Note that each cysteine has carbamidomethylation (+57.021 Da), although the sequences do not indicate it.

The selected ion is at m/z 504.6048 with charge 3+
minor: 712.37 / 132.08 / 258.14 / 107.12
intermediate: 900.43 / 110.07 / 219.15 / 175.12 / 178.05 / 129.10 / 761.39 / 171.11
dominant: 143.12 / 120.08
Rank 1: GLGSLALGMHEASLR
Match confidence: good
Error: -0.0 ppm
Bonds covered: 4 of 14
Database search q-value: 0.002
Measured neutral mass: 1510.793 Da
Assignments:
110.07: immonium H
143.12: a2
171.11: b2
175.12: y1
258.14: internal LGS
712.37: y6
900.43: y8

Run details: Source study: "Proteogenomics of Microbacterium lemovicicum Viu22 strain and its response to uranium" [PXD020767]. Sampled organism(s): Microbacterium sp. LEw-1055. Proteolysis was carried out with trypsin. Instrument: Q Exactive HF.